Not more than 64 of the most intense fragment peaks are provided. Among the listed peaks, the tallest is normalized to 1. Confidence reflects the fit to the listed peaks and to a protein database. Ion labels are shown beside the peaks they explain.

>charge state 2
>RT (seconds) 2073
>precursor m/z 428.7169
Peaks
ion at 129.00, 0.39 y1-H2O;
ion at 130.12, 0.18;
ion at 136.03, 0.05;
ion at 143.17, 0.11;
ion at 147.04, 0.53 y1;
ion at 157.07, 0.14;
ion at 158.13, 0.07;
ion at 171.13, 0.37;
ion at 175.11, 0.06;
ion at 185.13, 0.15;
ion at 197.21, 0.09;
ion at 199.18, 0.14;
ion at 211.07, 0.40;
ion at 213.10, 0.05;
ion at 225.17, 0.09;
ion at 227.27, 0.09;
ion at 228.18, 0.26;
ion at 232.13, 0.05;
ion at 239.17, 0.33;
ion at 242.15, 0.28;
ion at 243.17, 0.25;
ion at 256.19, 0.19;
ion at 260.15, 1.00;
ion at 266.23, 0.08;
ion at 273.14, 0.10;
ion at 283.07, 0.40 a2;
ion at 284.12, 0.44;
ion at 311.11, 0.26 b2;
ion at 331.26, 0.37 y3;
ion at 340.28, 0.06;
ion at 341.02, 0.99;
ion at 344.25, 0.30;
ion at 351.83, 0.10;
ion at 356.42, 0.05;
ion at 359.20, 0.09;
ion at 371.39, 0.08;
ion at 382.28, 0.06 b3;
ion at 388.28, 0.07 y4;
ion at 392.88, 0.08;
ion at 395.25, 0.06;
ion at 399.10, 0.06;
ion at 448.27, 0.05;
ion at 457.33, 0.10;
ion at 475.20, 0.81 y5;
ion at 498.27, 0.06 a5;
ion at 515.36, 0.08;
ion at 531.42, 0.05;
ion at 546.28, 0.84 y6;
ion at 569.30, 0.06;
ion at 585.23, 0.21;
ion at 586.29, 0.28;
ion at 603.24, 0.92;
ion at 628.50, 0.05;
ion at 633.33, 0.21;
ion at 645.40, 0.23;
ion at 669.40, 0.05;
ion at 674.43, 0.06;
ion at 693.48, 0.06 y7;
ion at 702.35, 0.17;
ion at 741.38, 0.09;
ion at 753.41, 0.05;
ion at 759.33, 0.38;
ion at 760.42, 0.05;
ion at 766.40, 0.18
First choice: YFASGPSK
Chance of being right: 0.99
Modifications: none; Formula: C40H57N9O12; Calculated mass: 855.4127 Da; Backbone bonds with an ion: 6 of 7; From protein: Uncharacterized protein (CGC20_35470, A0A3Q8IHB3); Organism: Leishmania donovani; Precursor neutral mass: 855.419 Da

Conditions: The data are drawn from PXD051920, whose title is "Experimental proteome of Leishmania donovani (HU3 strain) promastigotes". The sample was obtained from Leishmania donovani. Conditions of this sample: strain: HU3; material: promastigote cells; time: mid-logarithmic growth phase; medium: RPMI with 10% fetal bovine serum and hemin. The digestion used trypsin. Mass spectrometer: LTQ Orbitrap Velos. Fragment masses are of low resolution, good to about 0.5 m/z.